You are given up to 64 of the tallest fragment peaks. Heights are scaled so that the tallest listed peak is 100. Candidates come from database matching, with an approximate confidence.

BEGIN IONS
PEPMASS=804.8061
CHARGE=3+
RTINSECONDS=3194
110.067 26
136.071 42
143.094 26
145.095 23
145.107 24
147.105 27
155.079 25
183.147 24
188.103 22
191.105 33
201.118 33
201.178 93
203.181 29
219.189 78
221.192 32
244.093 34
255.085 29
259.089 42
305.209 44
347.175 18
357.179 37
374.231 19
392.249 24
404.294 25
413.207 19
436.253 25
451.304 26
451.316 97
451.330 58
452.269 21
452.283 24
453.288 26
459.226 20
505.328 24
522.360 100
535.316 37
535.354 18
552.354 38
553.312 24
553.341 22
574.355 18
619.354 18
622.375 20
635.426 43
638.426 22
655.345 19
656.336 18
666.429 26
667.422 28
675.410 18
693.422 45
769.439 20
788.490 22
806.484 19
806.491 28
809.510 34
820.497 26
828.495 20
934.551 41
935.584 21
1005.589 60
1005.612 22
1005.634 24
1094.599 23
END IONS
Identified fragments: [(451.32, "y1"), (522.36, "y2"), (809.51, "y5"), (392.25, "b1"), (505.33, "b2"), (693.42, "b4"), (806.49, "b5"), (934.55, "b6"), (1005.59, "b7"), (574.36, "b3-H2O"), (675.41, "b4-H2O"), (788.49, "b5-H2O"), (357.18, "internal-LQD")]
Sequence: (+304.21)-SISTLQALQDLESSLAK(+304.21) (99%)
Elemental formula: C91[13C]14H182N26[15N]2O35
Error: +9.6 ppm
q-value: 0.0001
Observed mass: 2411.396 Da
Order not fixed by the main ion series: S3-T4, L8-E12, S13-L15

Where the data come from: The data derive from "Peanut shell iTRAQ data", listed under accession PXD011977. This one is from Arachis hypogaea. Conditions of this sample: run type: fraction series; material: shell; extract: high-pH reversed-phase peptide fraction; itraq channels: mixed treatment conditions. The digestion used trypsin. What were the spectra measured on? TripleTOF 5600.